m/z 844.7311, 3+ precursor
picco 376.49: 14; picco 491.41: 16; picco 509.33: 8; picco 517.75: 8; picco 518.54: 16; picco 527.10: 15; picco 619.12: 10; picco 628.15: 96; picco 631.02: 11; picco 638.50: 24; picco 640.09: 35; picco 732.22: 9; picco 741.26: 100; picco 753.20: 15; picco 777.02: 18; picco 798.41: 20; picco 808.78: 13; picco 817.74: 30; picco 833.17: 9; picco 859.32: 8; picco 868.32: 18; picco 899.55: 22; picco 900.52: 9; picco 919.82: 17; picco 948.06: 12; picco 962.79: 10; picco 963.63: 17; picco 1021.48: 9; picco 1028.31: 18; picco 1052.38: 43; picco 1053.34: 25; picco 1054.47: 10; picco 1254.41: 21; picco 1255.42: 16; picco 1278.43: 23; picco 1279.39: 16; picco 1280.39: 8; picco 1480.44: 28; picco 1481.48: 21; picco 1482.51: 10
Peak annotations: 491.41 is y2 +DK[TMT6plex], 638.50 is y3 +F, 798.41 is y4 +C[Carbamidomethyl], 899.55 is y5 +T, 1028.31 is y6 +E, 1254.41 is y8 +PE, 628.15 is y8²⁺, 1480.44 is y10 +PE, 741.26 is y10²⁺, 919.82 is y11²⁺ +K[TMT6plex], 962.79 is y12²⁺ +S, 777.02 is y15³⁺ +NC[Carbamidomethyl]E, 1052.38 is b7, 527.10 is b7²⁺, 1278.43 is b9 +PE, 640.09 is b9²⁺, 753.20 is b11²⁺ +PE, 817.74 is b12²⁺ +E, 868.32 is b13²⁺ +T, 948.06 is b14²⁺ +C[Carbamidomethyl], 1021.48 is b15²⁺ +F, 631.02 is b9-H2O²⁺, 808.78 is b12-NH3²⁺ or b12-H2O²⁺, 859.32 is b13-NH3²⁺ or b13-H2O²⁺, 900.52 is y5 isotope, 1053.34 is b7 isotope, 1255.42 is y8 isotope, 1279.39 is b9 isotope, 1481.48 is y10 isotope
Sequences that fit:
1. GFNC[Carbamidomethyl]ESK[TMT6plex]PEPEETC[Carbamidomethyl]FDK[TMT6plex], near certain
Modifications: carbamidomethylation on C4, a TMT 6/10/11-plex tag on K7, carbamidomethylation on C14 and a TMT 6/10/11-plex tag on K17
Precursor error: +0.0 ppm
Share of listed intensity explained: 86%
Bonds covered: 10 of 16
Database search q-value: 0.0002
Source protein: Fibronectin (Fn1, P11276)
Position in protein: 85-101
Protein's organism: Mus musculus
Measured neutral mass: 2531.171 Da

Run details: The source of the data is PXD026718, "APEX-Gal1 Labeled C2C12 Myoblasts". The sample under study is from Mus musculus. Lysate methanol-precipitated, dissolved in urea, reduced with TCEP, alkylated with iodoacetamide, biotinylated proteins enriched on streptavidin beads, trypsin digested, TMT labeled and pooled; EASY PepMap RSLC C18 nanoLC on Orbitrap Fusion Tribrid. Conditions of this sample: strain: C2C12; material: myoblast cells; treatment: APEX-galectin-1 proximity labeling; extract: streptavidin enrichment of biotinylated proteins. Cleaved with trypsin. Instrument and fragmentation method: Orbitrap Fusion, CID. Fragment tolerance: 0.5 m/z.